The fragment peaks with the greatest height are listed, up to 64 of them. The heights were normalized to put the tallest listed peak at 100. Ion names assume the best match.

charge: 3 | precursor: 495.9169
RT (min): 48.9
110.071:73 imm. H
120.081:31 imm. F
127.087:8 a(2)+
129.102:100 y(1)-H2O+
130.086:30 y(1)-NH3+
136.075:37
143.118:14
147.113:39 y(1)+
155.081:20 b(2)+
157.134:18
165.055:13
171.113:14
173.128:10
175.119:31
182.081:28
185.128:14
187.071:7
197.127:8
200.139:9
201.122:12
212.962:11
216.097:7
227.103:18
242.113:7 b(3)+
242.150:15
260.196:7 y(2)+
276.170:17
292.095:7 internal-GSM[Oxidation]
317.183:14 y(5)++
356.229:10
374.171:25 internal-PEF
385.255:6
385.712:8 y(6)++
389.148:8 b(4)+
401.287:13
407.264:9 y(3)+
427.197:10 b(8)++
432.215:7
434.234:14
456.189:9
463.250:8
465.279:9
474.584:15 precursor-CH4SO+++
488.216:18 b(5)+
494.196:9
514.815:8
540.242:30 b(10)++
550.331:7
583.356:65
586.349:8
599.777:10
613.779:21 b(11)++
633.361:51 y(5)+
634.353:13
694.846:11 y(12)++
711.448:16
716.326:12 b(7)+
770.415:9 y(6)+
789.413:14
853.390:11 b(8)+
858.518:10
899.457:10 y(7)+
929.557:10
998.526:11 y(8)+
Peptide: PGSM[Oxidation]VVEHPEFLK
ID confidence: very high
Competing matches: none in contention
Modified residues: oxidation on M4; Elemental formula: C67H104N16O20S; Matched intensity: 53%; Source protein: Gelsolin (GSN, F1N1I6)

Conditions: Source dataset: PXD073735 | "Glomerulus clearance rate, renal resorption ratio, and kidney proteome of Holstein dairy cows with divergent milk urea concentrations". Sample origin: Bos taurus. Protein cleavage by trypsin. For these measurements the instrument was Q Exactive HF.